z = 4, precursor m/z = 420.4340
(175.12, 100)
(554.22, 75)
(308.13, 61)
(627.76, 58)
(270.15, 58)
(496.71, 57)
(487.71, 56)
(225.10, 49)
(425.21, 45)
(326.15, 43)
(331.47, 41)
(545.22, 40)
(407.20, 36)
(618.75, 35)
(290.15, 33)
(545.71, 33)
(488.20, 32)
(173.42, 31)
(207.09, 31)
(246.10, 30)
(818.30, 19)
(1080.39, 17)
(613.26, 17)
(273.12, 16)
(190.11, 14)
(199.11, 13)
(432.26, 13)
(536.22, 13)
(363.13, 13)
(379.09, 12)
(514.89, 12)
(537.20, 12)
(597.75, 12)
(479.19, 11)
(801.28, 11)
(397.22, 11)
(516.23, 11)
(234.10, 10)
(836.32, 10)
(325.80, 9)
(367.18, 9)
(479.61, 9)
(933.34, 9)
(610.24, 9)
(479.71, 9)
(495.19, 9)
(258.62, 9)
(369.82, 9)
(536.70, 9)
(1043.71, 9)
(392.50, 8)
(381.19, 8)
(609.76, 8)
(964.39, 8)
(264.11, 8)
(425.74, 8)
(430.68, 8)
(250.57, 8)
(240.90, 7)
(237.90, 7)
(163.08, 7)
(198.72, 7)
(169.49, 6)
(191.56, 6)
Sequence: HSTVFDNLPNPEDR and a calcium ion in place of two protons (+37.947 Da), position not fixed by the fragments (90%)
Taxon: Bos taurus
Observed mass: 1677.707 Da
Matched peaks: y1 = 175.12, y2 = 290.15, y4²⁺ = 258.62, y9²⁺ = 554.22, y10²⁺ = 627.76, b2 = 225.10, b3 = 326.15, b4 = 425.21, b6²⁺ = 363.13, y2-NH3 = 273.12, y5-NH3 = 613.26, y9-H2O²⁺ = 545.22, y9-NH3²⁺ = 545.71, y10-H2O²⁺ = 618.75, b2-H2O = 207.09, b3-H2O = 308.13, b4-H2O = 407.20, a4 = 397.22

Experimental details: The sample derives from Homo sapiens. Sample conditions: strain: adipose-derived mesenchymal stromal cells; material: conditioned medium; treatment: none (resting); extract: proteins retained on 3 kDa filter. Digested with trypsin. Recorded on Orbitrap Fusion.